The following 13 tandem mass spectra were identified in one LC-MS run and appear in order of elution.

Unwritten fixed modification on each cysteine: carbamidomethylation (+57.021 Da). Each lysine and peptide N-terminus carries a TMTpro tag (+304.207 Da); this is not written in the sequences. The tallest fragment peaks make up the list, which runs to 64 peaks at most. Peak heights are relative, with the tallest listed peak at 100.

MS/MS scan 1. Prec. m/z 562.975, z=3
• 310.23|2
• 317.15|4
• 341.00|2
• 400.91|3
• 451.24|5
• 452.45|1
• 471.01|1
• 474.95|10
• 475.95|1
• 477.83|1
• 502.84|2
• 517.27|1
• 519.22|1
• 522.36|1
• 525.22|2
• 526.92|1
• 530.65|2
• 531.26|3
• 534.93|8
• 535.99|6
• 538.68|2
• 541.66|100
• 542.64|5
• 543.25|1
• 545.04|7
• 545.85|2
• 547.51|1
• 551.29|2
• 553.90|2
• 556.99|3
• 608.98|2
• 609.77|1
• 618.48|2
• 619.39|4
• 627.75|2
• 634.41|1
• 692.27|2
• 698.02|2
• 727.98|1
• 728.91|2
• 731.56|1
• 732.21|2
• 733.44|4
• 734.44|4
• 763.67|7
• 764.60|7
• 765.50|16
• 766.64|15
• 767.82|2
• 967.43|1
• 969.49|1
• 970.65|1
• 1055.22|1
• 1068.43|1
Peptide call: RGDM[+15.9949]SSNPAK, 90%
PTMs: oxidation on M4 | Explained intensity: 11% | Bonds covered: 4 of 9 | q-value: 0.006 | Species: Homo sapiens | Precursor neutral mass: 1685.903 Da
Annotated peaks: 317.15 = b3²⁺; 451.24 = y1; 534.93 = b7²⁺; 556.99 = parent-H2O³⁺; 619.39 = y3; 733.44 = y4

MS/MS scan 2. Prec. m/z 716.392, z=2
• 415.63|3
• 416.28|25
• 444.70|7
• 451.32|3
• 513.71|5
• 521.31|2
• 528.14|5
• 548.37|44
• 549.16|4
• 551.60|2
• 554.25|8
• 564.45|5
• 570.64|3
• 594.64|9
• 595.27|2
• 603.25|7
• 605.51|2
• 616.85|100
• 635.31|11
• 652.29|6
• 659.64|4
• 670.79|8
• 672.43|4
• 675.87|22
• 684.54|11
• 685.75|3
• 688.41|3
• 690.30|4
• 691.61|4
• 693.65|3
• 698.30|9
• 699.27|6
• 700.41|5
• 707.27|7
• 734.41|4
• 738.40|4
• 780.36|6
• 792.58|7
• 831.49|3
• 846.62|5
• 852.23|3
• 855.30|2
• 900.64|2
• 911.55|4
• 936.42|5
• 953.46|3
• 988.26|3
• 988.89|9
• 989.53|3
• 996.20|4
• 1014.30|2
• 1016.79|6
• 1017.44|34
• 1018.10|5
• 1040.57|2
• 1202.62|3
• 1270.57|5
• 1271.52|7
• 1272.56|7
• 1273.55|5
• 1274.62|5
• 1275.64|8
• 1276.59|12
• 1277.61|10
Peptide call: SEMQGGSK, 90%
PTMs: only the fixed ones | Explained intensity: 4% | Bonds covered: 4 of 7 | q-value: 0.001 | Species: Homo sapiens | Precursor neutral mass: 1430.769 Da
Annotated peaks: 451.32 = y1; 595.27 = y3; 635.31 = y4-NH3 or b3-NH3; 911.55 = y6; 1040.57 = y7

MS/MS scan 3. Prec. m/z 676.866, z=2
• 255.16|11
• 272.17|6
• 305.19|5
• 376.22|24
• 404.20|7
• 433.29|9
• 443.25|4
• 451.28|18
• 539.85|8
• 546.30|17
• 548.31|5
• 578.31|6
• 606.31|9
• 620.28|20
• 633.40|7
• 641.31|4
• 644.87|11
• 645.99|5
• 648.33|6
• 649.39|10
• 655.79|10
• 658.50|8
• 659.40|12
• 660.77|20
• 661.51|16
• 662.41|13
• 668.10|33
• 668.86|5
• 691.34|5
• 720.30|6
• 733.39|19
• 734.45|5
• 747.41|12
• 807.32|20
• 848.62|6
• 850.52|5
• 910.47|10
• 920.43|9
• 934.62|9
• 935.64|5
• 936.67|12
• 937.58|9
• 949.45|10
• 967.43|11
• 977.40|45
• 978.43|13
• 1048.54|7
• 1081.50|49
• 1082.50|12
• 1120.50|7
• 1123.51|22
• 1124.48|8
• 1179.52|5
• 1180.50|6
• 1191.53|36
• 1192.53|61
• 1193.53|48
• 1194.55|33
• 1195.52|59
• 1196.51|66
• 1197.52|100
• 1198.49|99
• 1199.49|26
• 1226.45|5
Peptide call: AGLSNYGNPR, 99%
PTMs: only the fixed ones | Explained intensity: 28% | Bonds covered: 8 of 9 | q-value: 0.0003 | Species: Homo sapiens | Precursor neutral mass: 1351.717 Da
Annotated peaks: 255.16 = y2-NH3; 272.17 = y2; 376.22 = b1; 404.20 = y7²⁺; 433.29 = b2; 443.25 = y4; 546.30 = b3; 606.31 = y5; 633.40 = b4; 668.10 = parent-H2O²⁺; 720.30 = y6; 747.41 = b5; 807.32 = y7; 910.47 = b6; 920.43 = y8; 949.45 = b7-H2O; 967.43 = b7; 977.40 = y9; 978.43 = y9 iso1; 1081.50 = b8; 1082.50 = b8 iso1

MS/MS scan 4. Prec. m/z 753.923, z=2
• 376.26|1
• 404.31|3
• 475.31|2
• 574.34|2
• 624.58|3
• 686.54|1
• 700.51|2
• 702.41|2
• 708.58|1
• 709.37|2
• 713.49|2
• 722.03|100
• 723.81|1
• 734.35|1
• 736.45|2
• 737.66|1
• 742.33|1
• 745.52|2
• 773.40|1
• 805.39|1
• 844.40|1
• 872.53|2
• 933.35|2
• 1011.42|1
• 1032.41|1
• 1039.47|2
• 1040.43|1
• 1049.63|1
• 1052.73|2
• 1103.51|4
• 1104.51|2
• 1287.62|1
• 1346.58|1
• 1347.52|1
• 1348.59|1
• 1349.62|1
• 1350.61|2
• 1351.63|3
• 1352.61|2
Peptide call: VAVQAVQAM[+15.9949]NR, 90%
PTMs: oxidation on M9 | Explained intensity: 8% | Bonds covered: 3 of 10 | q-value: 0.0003 | Species: Homo sapiens | Precursor neutral mass: 1505.831 Da
Annotated peaks: 404.31 = b1; 872.53 = b6; 933.35 = y8; 1103.51 = y10; 1104.51 = y10 iso1

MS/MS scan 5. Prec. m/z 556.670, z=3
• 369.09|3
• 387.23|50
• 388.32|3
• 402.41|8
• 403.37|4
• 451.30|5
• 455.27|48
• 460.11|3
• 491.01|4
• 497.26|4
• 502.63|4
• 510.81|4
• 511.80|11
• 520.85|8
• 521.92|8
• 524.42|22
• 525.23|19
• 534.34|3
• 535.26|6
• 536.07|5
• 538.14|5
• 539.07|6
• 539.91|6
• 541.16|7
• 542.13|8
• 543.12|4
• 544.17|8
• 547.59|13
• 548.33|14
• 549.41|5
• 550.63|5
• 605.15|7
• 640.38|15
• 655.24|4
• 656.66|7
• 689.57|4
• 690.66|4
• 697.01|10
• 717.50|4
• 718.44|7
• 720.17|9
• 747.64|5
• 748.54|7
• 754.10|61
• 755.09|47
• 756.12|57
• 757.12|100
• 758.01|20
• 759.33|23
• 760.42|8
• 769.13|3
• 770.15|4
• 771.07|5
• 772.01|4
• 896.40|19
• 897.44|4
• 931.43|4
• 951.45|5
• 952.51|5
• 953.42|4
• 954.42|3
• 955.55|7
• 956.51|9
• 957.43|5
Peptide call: KGDAEVAITR, 90%
PTMs: only the fixed ones | Explained intensity: 14% | Bonds covered: 4 of 9 | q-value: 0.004 | Species: Homo sapiens | Precursor neutral mass: 1666.988 Da
Annotated peaks: 455.27 = b3²⁺; 640.38 = b7²⁺; 697.01 = b8²⁺; 759.33 = y7; 760.42 = y7 iso1; 931.43 = y9

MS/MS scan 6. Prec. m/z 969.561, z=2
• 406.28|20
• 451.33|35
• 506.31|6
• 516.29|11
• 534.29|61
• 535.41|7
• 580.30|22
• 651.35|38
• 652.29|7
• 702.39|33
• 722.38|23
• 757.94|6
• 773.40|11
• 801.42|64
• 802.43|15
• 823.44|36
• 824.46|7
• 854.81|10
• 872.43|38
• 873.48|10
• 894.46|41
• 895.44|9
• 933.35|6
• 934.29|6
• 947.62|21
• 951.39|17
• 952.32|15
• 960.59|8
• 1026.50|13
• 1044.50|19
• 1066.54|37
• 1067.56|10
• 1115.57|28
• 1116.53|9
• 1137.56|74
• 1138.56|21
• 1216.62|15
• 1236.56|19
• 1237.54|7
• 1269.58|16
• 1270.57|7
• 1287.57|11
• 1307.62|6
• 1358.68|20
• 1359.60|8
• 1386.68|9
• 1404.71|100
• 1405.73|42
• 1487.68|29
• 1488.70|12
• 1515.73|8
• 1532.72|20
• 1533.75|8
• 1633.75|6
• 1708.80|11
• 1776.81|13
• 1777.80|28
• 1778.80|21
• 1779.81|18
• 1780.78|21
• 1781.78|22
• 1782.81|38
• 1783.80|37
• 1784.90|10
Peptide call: TQPAVATAATAAEK, 99%
PTMs: only the fixed ones | Explained intensity: 77% | Bonds covered: 12 of 13 | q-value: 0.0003 | Species: Homo sapiens | Precursor neutral mass: 1937.107 Da
Annotated peaks: 406.28 = b1; 451.33 = y1; 506.31 = a2; 516.29 = b2-H2O; 534.29 = b2; 535.41 = b2 iso1; 580.30 = y2; 651.35 = y3; 652.29 = y3 iso1; 702.39 = b4; 722.38 = y4; 757.94 = y13-H2O²⁺; 773.40 = a5; 801.42 = b5; 802.43 = b5 iso1; 823.44 = y5; 824.46 = y5 iso1; 872.43 = b6; 873.48 = b6 iso1; 894.46 = y6; 895.44 = y6 iso1; 960.59 = parent-H2O²⁺; 1026.50 = b8-H2O; 1044.50 = b8; 1066.54 = y8; 1067.56 = y8 iso1; 1115.57 = b9; 1116.53 = b9 iso1; 1137.56 = y9; 1138.56 = y9 iso1; 1216.62 = b10; 1236.56 = y10; 1237.54 = y10 iso1; 1269.58 = b11-H2O; 1287.57 = b11; 1307.62 = y11; 1358.68 = b12; 1359.60 = b12 iso1; 1386.68 = y12-H2O; 1404.71 = y12; 1405.73 = y12 iso1; 1487.68 = b13; 1488.70 = b13 iso1; 1515.73 = y13-NH3; 1532.72 = y13; 1533.75 = y13 iso1

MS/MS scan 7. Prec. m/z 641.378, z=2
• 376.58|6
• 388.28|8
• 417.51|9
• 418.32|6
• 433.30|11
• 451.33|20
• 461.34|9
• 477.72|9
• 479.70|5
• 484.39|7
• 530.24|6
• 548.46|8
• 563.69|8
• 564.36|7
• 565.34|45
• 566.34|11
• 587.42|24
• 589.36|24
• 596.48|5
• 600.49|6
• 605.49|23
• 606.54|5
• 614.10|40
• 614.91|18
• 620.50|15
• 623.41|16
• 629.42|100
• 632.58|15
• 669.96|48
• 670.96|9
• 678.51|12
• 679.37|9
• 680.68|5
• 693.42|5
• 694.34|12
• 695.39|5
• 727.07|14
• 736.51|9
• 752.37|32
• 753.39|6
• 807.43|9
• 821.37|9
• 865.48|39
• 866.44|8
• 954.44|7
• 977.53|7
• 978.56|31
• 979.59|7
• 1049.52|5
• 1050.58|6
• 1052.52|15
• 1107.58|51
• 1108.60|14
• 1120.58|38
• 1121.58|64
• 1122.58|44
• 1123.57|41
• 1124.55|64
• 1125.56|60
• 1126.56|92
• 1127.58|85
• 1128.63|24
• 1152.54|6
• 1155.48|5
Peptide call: GVQYLIER, 90%
PTMs: only the fixed ones | Explained intensity: 20% | Bonds covered: 6 of 7 | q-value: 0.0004 | Species: Homo sapiens | Precursor neutral mass: 1280.741 Da
Annotated peaks: 433.30 = a2; 461.34 = b2; 530.24 = y4; 589.36 = b3; 632.58 = parent-H2O²⁺; 693.42 = y5; 752.37 = b4; 753.39 = b4 iso1; 821.37 = y6; 865.48 = b5; 866.44 = b5 iso1; 978.56 = b6; 979.59 = b6 iso1; 1107.58 = b7; 1108.60 = b7 iso1

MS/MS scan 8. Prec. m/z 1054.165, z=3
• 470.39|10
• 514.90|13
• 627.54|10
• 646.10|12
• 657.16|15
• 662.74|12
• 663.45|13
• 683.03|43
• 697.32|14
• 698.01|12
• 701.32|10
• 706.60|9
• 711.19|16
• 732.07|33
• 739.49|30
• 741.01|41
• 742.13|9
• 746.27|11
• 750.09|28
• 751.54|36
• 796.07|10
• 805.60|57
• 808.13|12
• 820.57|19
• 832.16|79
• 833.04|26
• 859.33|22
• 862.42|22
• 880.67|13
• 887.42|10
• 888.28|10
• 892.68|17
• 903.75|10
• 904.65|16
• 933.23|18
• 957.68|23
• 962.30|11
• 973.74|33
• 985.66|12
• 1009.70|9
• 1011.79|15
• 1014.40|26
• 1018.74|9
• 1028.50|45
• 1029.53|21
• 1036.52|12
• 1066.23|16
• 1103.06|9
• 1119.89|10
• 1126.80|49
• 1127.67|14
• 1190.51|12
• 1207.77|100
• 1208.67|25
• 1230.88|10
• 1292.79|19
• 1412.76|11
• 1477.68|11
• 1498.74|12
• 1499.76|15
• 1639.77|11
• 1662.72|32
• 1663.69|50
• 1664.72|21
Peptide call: QSHAASAAPQASSPPDYTMAWAEYYR, 99%
PTMs: only the fixed ones | Explained intensity: 30% | Bonds covered: 12 of 25 | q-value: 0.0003 | Species: Homo sapiens | Precursor neutral mass: 3159.473 Da
Annotated peaks: 514.90 = b8²⁺; 627.54 = b10²⁺; 657.16 = b3; 701.32 = y5; 706.60 = b12²⁺; 741.01 = b13-H2O²⁺; 750.09 = b13²⁺; 832.16 = y13²⁺; 887.42 = y6; 904.65 = b16²⁺; 957.68 = b7; 1018.74 = y17²⁺; 1028.50 = b8; 1029.53 = b8 iso1; 1036.52 = b18²⁺; 1190.51 = y9; 1230.88 = b21²⁺; 1498.74 = b13; 1662.72 = y13

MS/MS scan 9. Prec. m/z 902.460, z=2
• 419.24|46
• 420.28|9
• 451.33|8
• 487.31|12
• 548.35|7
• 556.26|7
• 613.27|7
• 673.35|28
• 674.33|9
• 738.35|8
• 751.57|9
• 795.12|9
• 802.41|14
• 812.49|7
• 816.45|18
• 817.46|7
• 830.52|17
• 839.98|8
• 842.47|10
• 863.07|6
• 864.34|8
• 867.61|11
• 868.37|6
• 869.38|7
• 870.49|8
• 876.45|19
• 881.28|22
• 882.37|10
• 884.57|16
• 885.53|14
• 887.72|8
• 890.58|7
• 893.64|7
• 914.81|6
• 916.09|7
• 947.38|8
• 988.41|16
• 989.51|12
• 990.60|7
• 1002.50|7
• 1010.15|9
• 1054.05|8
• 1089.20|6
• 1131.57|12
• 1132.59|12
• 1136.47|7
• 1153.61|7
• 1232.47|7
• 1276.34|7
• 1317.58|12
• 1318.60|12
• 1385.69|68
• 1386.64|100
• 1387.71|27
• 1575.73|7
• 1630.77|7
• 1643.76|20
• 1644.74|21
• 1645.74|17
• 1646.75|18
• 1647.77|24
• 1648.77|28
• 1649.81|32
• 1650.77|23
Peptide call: NPGGWWEGELQAR, 90%
PTMs: only the fixed ones | Explained intensity: 31% | Bonds covered: 5 of 12 | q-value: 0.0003 | Species: Homo sapiens | Precursor neutral mass: 1802.905 Da
Annotated peaks: 419.24 = b1; 420.28 = b1 iso1; 487.31 = y4; 556.26 = b3-NH3; 613.27 = b4-NH3; 673.35 = y6; 674.33 = y6 iso1; 802.41 = y7; 816.45 = b5; 817.46 = b5 iso1; 893.64 = parent-H2O²⁺; 988.41 = y8; 989.51 = y8 iso1; 1002.50 = b6; 1131.57 = b7; 1317.58 = b9; 1385.69 = y12

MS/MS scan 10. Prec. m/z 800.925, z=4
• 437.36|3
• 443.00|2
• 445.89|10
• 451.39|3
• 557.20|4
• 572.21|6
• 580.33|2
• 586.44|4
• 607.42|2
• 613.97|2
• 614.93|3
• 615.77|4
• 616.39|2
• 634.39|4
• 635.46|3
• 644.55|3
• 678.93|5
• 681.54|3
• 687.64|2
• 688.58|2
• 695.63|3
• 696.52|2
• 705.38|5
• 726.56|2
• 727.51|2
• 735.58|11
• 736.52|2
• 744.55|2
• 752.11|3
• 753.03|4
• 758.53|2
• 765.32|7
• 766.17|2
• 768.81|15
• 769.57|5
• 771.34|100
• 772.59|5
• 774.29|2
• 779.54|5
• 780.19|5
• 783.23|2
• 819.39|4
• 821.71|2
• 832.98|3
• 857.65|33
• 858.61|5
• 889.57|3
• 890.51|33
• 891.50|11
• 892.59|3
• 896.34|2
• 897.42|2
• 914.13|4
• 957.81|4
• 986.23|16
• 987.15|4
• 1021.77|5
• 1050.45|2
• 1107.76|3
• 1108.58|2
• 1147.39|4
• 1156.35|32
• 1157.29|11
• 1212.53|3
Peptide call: SEIANAPDGAGSLPCTELPHDLSLK, 99%
PTMs: only the fixed ones | Explained intensity: 61% | Bonds covered: 9 of 24 | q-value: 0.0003 | Species: Homo sapiens | Precursor neutral mass: 3199.671 Da
Annotated peaks: 445.89 = b6²⁺; 451.39 = y1; 705.38 = b4; 735.58 = b13-H2O²⁺; 771.34 = y19³⁺; 819.39 = b5; 857.65 = y12²⁺; 890.51 = b6; 891.50 = b6 iso1; 914.13 = y13²⁺; 986.23 = y15²⁺; 1021.77 = y16²⁺; 1107.76 = y18²⁺; 1156.35 = y19²⁺

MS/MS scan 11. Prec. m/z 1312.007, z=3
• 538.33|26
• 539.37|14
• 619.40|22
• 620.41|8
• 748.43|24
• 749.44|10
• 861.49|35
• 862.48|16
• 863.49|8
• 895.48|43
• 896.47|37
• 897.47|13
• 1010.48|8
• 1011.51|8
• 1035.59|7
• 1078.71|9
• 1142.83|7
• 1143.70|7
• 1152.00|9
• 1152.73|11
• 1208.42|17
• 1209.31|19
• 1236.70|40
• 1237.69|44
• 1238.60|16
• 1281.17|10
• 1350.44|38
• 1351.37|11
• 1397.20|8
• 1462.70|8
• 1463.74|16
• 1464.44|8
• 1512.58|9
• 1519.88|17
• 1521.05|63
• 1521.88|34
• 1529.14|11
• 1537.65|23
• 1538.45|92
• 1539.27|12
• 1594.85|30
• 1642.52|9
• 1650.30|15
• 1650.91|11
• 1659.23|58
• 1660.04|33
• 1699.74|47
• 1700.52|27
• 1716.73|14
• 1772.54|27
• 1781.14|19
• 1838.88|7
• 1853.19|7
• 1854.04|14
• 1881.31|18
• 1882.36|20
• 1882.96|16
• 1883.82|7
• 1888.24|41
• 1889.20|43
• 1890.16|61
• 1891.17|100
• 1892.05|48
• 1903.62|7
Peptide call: AQDEIPALSVSRPQTGLSFLGPEPEDLEDLYSR, 90%
PTMs: only the fixed ones | Explained intensity: 20% | Bonds covered: 9 of 32 | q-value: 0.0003 | Species: Homo sapiens | Precursor neutral mass: 3932.999 Da
Annotated peaks: 538.33 = y4; 619.40 = b3; 620.41 = b3 iso1; 748.43 = b4; 749.44 = b4 iso1; 861.49 = b5; 862.48 = b5 iso1; 895.48 = y7; 1010.48 = y8; 1152.00 = b19²⁺; 1208.42 = b20²⁺; 1236.70 = y10 or b21²⁺; 1462.70 = y12; 1537.65 = y28²⁺; 1650.91 = b13-H2O

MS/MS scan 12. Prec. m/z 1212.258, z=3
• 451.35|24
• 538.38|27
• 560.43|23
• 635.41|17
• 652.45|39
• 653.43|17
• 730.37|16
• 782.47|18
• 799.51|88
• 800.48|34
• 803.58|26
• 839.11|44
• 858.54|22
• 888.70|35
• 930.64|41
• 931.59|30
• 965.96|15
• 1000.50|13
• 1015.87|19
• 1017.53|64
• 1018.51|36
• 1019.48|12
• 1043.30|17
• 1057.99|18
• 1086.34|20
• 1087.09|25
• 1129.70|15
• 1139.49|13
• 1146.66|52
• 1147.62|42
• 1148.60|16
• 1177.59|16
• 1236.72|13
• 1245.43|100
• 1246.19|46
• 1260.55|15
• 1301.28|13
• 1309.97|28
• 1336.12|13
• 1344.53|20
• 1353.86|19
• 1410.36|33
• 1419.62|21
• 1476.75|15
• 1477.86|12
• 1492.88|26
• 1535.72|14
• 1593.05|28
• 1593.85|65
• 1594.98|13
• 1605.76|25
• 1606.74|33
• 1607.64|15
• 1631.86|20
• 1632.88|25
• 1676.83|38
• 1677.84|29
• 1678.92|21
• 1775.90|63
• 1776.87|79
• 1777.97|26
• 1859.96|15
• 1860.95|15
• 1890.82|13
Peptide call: AALGLQDSDDEDAAVDIDEQIESMFNSK, 99%
PTMs: only the fixed ones | Explained intensity: 68% | Bonds covered: 16 of 27 | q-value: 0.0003 | Species: Homo sapiens | Precursor neutral mass: 3633.752 Da
Annotated peaks: 451.35 = y1; 538.38 = y2; 560.43 = b3; 635.41 = y3-NH3; 652.45 = y3; 653.43 = y3 iso1; 730.37 = b5; 782.47 = y4-NH3; 799.51 = y4; 800.48 = y4 iso1; 803.58 = b13²⁺; 839.11 = b14²⁺; 858.54 = b6; 888.70 = b15²⁺; 930.64 = y5; 931.59 = y5 iso1; 1000.50 = y6-NH3; 1015.87 = y15²⁺; 1017.53 = y6; 1018.51 = y6 iso1; 1146.66 = y7; 1147.62 = y7 iso1; 1245.43 = b21²⁺; 1309.97 = b22²⁺; 1419.62 = b11; 1593.05 = b27²⁺; 1605.76 = b13; 1631.86 = y11; 1632.88 = y11 iso1; 1676.83 = b14; 1677.84 = b14 iso1; 1775.90 = b15; 1776.87 = b15 iso1; 1859.96 = y13; 1860.95 = y13 iso1; 1890.82 = b16

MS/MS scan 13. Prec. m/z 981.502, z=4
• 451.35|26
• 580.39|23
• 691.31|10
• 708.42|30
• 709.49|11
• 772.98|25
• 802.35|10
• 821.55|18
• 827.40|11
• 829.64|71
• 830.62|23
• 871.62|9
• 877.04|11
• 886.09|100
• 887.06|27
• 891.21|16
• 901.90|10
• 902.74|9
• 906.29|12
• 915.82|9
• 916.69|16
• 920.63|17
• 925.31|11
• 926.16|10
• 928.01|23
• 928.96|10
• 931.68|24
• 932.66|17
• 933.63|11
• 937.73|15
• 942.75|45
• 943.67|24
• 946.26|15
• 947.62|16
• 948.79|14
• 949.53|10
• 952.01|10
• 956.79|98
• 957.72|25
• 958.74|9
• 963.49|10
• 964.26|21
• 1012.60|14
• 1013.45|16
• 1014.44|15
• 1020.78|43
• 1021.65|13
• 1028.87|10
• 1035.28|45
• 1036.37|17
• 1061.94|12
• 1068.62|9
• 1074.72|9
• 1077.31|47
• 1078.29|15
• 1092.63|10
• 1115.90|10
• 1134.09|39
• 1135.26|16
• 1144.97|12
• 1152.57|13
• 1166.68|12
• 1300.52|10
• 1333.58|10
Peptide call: FSCGASVTGEDEIIIQGDFTDDIIDVIQEK, 90%
PTMs: only the fixed ones | Explained intensity: 51% | Bonds covered: 13 of 29 | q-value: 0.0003 | Species: Homo sapiens | Precursor neutral mass: 3921.979 Da
Annotated peaks: 451.35 = y1; 580.39 = y2; 708.42 = y3; 709.49 = y3 iso1; 821.55 = y4; 827.40 = b5; 829.64 = b13²⁺; 886.09 = b14²⁺; 920.63 = y5; 928.01 = y13²⁺; 942.75 = b15²⁺; 956.79 = y14²⁺; 1013.45 = b7; 1020.78 = y15²⁺; 1035.28 = b17²⁺; 1077.31 = y16²⁺; 1092.63 = b18²⁺; 1134.09 = y17²⁺

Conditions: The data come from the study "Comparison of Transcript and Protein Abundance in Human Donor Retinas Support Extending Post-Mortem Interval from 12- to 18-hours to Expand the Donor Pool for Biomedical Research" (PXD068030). Source species: Homo sapiens. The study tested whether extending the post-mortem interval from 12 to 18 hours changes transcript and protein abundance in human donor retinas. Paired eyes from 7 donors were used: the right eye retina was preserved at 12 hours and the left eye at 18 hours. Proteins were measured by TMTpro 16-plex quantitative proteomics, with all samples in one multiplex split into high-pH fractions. Sample details: material: retina (macular punch inferior to fovea); mixed in multiplex: post-mortem interval 12 h and 18 h, 7 donors; fraction: high pH fraction 23% acetonitrile. Proteins were proteolysed with trypsin. Precursors were fragmented using CID; instrument: Orbitrap Eclipse. Fragment tolerance: 0.5 m/z.